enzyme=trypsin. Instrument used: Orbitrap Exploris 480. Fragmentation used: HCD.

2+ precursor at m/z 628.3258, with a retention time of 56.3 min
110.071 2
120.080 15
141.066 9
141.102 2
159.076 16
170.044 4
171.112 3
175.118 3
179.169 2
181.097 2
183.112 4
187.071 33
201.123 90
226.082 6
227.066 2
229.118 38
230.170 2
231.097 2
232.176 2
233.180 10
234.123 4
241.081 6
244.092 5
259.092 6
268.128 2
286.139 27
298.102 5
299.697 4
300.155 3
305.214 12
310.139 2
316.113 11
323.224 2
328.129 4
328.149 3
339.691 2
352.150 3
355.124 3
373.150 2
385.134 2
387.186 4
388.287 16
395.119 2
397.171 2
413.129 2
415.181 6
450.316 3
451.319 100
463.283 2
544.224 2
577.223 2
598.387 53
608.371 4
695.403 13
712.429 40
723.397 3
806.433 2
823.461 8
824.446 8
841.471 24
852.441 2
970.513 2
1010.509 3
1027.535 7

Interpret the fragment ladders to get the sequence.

For precursor m/z 628.3258 and charge 2+: neutral mass 1254.637 Da.

The y ladder begins at 19.018 (water plus a proton) and is read from the C-terminus:
y1 451.319: +432.301 = K(+304.21)
y2 598.387: +147.068 = F
y3 712.429: +114.042 = N
y4 841.471: +129.042 = E
y5 970.513: +129.042 = E
y6 1027.535: +57.022 = G
From the end of the y ladder to the whole peptide (MH+): 228.11 = a mass that would fit D + L/I, or E + V, or M + P

b series, N-terminal residue first, counted from a proton (1.007):
b2 229.118: +228.111 = a mass that would fit D + L/I, or E + V, or M + P
b3 286.139: +57.021 = G
b4 415.181: +129.042 = E
b5 544.224: +129.043 = E
Last b ion to MH+ minus water: 693.41 = residues not identified by this step

These steps get as far as (228.111 Da)GEENFK[+304.2071], leaving the gaps open.

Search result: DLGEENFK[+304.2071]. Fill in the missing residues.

The gap of 228.111 is DL, calculated 228.111.
The peptide's calculated mass is 1254.642 Da.

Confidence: 99%
Peak assignments:
y(1) 451.32
y(2) 598.39
y(3) 712.43
y(4) 841.47
y(5) 970.51
y(6) 1027.54
b(2) 229.12
b(3) 286.14
b(4) 415.18
b(5) 544.22
y(3)-NH3 695.40
y(4)-H2O 823.46
y(4)-NH3 824.45
y(6)-NH3 1010.51
b(3)-H2O 268.13
b(4)-H2O 397.17
a(2) 201.12
a(4) 387.19
internal-GE-CO 159.08
internal-LG 171.11
internal-GE 187.07
internal-EN-H2O 226.08
internal-EE-CO 231.10
internal-EE-H2O 241.08
internal-EN 244.09
internal-EE 259.09
internal-GEE-H2O 298.10
internal-LGE 300.16
internal-GEE 316.11
Imm-F 120.08
tag ion 305.21